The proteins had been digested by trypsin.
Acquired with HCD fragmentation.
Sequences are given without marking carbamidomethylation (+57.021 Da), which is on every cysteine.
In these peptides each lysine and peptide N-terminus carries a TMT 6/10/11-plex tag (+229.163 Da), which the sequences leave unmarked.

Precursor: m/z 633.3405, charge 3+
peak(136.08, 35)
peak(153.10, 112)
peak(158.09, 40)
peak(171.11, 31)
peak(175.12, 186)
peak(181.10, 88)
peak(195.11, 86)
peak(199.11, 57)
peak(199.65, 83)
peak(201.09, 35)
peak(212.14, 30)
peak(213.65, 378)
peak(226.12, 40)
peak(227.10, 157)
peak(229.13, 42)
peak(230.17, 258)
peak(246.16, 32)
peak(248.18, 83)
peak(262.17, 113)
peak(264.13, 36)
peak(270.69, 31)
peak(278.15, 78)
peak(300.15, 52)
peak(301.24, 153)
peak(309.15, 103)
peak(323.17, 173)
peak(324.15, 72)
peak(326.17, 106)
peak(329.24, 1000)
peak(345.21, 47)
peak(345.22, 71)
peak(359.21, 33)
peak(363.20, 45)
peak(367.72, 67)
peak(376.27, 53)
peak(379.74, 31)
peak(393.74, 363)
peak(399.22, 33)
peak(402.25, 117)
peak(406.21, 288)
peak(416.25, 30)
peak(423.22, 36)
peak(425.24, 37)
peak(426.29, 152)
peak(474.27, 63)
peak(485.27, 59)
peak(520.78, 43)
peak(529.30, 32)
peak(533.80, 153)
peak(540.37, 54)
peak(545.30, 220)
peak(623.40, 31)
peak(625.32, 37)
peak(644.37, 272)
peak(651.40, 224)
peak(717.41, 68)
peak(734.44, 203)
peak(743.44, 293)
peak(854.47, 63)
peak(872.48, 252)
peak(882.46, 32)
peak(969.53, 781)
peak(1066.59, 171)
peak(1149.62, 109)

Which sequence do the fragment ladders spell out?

The precursor's neutral mass is 1897.000 Da, given m/z 633.3405 and charge 3+.

y series, C-terminal end first, starting from the mass of water plus a proton (19.018):
y1 175.12: +156.10 = R
y2 246.16: +71.04 = A
y3 345.22: +99.06 = V
y4 474.27: +129.05 = E
y5 545.30: +71.03 = A
y6 644.37: +99.07 = V
y7 743.44: +99.07 = V
y8 872.48: +129.04 = E
y9 969.53: +97.05 = P
y10 1066.59: +97.06 = P
Difference between MH+ and the last y ion: 831.42 = an unread stretch

b-ion ladder, read starting at the N-terminus, from a single proton (1.007):
b1 329.24: +328.23 = V with the terminal +229.16
b2 426.29: +97.05 = P
b4 651.40: +225.11 = possibly P + Q

Joining the ladders at b 651.40 and y 1066.59: 181.02 = T(+79.97)

Result: VP{225.11}T(ph)PPEVVAEVAR, incomplete where a mass is shown.

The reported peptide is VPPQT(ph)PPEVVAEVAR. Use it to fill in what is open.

225.11: PQ, 225.111 by calculation
Total: 1896.991 Da calculated, 1897.000 Da from the precursor.

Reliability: 99%
Matched peaks: 158.09 = y1-NH3; 171.11 = internal VA; 175.12 = y1; 195.11 = internal PP; 199.11 = internal PE-CO; 201.09 = internal AE; 226.12 = internal PQ; 227.10 = internal PE; 229.13 = y2-NH3; 230.17 = tag ion; 246.16 = y2; 300.15 = internal VAE; 301.24 = a1; 323.17 = internal PPQ; 324.15 = internal PPE; 326.17 = internal PEV; 329.24 = b1; 345.22 = y3; 399.22 = internal EVVA; 423.22 = internal PPEV; 425.24 = internal PEVV; 426.29 = b2; 474.27 = y4; 485.27 = y9++; 533.80 = y10++; 545.30 = y5; 623.40 = a4; 625.32 = internal PEVVAE; 644.37 = y6; 651.40 = b4; 734.44 = b5-H3PO4; 743.44 = y7; 854.47 = y8-H2O; 872.48 = y8; 969.53 = y9; 1066.59 = y10; 1149.62 = y11-H3PO4